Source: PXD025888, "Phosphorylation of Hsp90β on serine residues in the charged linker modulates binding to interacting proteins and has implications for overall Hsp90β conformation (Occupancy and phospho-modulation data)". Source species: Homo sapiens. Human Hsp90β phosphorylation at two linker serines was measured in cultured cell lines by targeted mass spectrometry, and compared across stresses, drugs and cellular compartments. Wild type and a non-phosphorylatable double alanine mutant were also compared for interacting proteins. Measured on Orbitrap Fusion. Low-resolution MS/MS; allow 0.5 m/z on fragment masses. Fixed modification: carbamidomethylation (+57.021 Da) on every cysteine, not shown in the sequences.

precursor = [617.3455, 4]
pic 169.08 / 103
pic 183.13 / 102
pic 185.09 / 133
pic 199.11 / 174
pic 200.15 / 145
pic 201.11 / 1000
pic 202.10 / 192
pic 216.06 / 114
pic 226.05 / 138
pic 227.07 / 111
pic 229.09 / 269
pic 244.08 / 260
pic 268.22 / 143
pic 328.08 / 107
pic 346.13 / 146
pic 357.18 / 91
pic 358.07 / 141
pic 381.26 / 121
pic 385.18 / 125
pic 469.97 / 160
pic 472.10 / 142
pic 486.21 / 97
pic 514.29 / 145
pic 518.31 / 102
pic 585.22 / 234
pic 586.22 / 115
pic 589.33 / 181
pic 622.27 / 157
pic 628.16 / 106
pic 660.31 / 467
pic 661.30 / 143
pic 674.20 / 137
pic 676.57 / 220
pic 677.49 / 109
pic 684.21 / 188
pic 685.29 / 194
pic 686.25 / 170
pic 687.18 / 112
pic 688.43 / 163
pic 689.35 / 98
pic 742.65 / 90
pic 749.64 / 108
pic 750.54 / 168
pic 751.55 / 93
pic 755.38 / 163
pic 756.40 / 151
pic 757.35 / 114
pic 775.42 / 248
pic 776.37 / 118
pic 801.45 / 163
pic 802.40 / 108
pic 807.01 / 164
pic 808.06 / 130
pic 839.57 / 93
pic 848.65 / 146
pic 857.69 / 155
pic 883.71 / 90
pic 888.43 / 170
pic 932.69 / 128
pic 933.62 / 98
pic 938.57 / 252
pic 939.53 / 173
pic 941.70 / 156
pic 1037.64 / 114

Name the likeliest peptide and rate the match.
1. DLENLPATNFSNLVHLVAHLLK(+8.01), 0.99

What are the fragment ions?
a2: 201.11
b2: 229.09
y8: 938.57
b5: 585.22
y12^2+: 676.57
y5: 589.33
y14^2+: 807.01
y7: 801.45
y6: 688.43
y17^2+: 941.70
y15^2+: 857.69
y2: 268.22
b4: 472.10
b3: 358.07
y3: 381.26
b5 iso1: 586.22
y9: 1037.64
y7 iso1: 802.40
y4: 518.31